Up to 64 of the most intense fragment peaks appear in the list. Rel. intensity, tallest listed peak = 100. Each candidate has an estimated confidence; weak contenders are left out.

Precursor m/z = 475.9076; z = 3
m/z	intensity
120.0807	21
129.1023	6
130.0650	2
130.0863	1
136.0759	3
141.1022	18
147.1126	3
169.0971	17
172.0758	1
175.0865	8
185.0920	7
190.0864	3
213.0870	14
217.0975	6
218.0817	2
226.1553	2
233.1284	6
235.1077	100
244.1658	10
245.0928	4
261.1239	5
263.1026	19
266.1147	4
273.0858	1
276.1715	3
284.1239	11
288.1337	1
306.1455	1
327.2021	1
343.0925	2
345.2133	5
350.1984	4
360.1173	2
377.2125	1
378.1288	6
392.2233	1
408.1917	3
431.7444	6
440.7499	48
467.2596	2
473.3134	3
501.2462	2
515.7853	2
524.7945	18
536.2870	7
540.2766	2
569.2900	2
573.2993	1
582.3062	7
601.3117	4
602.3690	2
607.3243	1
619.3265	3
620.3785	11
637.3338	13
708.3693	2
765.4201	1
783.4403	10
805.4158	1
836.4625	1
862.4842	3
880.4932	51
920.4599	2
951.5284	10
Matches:
#1 DFDPAPYFKTPK (prob. 0.99)
Mods: none; Formula: C69H96N14O19; Monoisotopic mass: 1424.6976 Da; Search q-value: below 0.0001; Protein's organism: Akkermansia muciniphila
Identified fragments: 120.0807: immonium F, 129.1023: y1-H2O+, 130.0863: y1-NH3+, 136.0759: immonium Y, 141.1022: internal-PA-CO, 147.1126: y1+, 169.0971: internal-PA, 185.0920: internal-DP-CO, 213.0870: internal-DP, 226.1553: y2-H2O+, 233.1284: internal-PY-CO, 235.1077: a2+, 244.1658: y2+, 245.0928: b2-H2O+, 261.1239: internal-PY, 263.1026: b2+, 276.1715: internal-FK, 284.1239: internal-DPA, 327.2021: y3-H2O+, 345.2133: y3+, 350.1984: y9+++, 360.1173: b3-H2O+, 378.1288: b3+, 392.2233: y6++, 408.1917: internal-PYF, 431.7444: y7-H2O++, 440.7499: y7++, 467.2596: y8-H2O++, 515.7853: y9-H2O++, 524.7945: y9++, 536.2870: internal-PYFK, 573.2993: y10-H2O++, 582.3062: y10++, 602.3690: y5-H2O+, 620.3785: y5+, 637.3338: internal-PYFKT, 783.4403: y6+, 862.4842: y7-H2O+, 880.4932: y7+, 951.5284: y8+

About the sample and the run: Sampled organism(s): Akkermansia muciniphila ATCC BAA-835. Sample conditions: strain: MucT (ATCC BAA-835); material: cells; medium: basal medium; treatment: vehicle control; time: 12 h. The peptides come from proteins digested with trypsin. How were the spectra acquired? On Orbitrap Exploris 480, using HCD.